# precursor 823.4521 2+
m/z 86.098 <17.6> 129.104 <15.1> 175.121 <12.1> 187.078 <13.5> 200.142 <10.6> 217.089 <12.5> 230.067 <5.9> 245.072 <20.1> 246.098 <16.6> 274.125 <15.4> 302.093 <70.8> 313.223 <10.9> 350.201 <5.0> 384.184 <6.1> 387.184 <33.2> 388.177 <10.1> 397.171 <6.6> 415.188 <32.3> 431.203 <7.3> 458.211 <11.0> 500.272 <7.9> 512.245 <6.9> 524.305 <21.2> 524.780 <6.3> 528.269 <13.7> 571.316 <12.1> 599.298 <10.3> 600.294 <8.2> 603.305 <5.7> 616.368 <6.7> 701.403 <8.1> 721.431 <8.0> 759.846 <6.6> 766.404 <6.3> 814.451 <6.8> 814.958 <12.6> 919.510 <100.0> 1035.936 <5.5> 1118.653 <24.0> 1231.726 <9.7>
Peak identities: y_1 at 175.121; y_6 at 721.431; y_8 at 919.510; y_9^2+ at 524.305; y_10 at 1118.653; y_11 at 1231.726; y_11^2+ at 616.368; y_13^2+ at 701.403; b_2 at 245.072; b_3 at 302.093; b_4 at 415.188; b_5 at 528.269; b_6 at 599.298; b_4-18 at 397.171; a_2 at 217.089; a_4 at 387.184; a_5 at 500.272; a_6 at 571.316; precursor-18^2+ at 814.451; precursor-17^2+ at 814.958; int(AK) at 200.142; int(IAK) at 313.223; Imm-L/I at 86.098; b_6 13C at 600.294
Interpretation: DEGLIAKPTPNHVVR (firm)
Modified residues: none | Chemical formula: C72H120N22O22 | Calculated mass: 1644.8948 Da | Precursor error: -3.1 ppm | Matched intensity: 77% | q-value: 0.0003 | From protein: Ornithine aminotransferase, mitochondrial (410582, A0A7M7IW91) | Residues: 447-461 | Protein's organism: Apis mellifera | Precursor neutral mass: 1644.890 Da | Stretches of unproven order: D1-E2, P8-T9, P10-V14

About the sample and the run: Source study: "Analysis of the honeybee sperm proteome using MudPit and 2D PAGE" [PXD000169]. The sample originates from Apis mellifera. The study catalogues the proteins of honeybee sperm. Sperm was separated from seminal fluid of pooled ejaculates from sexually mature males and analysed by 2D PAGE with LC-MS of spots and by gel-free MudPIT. Recorded for this sample: material: sperm; time: adult male, 2-3 weeks after emergence; method: MudPIT, strong cation exchange then C18, Agilent QTOF. Digestion: trypsin.